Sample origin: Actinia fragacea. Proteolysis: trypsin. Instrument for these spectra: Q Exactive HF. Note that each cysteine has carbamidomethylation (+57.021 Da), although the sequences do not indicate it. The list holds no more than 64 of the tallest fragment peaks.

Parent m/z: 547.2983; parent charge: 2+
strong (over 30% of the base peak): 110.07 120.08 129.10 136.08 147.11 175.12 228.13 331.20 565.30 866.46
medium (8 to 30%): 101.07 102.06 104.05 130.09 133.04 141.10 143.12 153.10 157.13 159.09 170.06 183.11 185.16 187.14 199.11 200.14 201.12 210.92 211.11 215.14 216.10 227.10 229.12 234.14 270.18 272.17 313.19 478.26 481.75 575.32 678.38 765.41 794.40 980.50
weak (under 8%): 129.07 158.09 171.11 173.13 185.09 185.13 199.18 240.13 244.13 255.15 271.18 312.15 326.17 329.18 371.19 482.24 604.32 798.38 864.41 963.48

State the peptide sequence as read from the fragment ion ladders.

The neutral mass of the precursor (m/z 547.2983, 2+) is 1092.582 Da.

y fragments, read from the C-terminus, starting with one water and one proton (19.018):
y1 147.11: +128.09 = K
y2 234.14: +87.03 = S
y3 331.20: +97.06 = P
y4 478.26: +147.06 = F
y5 565.30: +87.04 = S
y6 678.38: +113.08 = L/I
y7 765.41: +87.03 = S
y8 866.46: +101.05 = T
y9 980.50: +114.04 = N
What remains between the final y ion and the whole peptide (MH+)? 113.09 = L/I

From the N-terminus, the b series, with one proton (1.007) as its origin:
b2 228.13: +227.12 = a gap consistent with A + R, or L/I + N, or Q + V
b3 329.18: +101.05 = T

The match is LNTSISFPSK (calculated mass 1092.582 Da). The mass differences alone cannot distinguish L from I.

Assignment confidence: firm
Assignments:
ion	m/z
y_1	147.11
y_2	234.14
y_3	331.20
y_4	478.26
y_5	565.30
y_6	678.38
y_7	765.41
y_8	866.46
y_9	980.50
b_2	228.13
b_3	329.18
y_1-H2O	129.10
y_1-NH3	130.09
y_3-H2O	313.19
y_9-NH3	963.48
y_9-H2O++	481.75
y_9-NH3++	482.24
b_2-NH3	211.11
b_3-NH3	312.15
a_2	200.14
internal-SI-CO	173.13
internal-SI-H2O	183.11
internal-PS	185.09
internal-SI	201.12
internal-NT	216.10
immonium F	120.08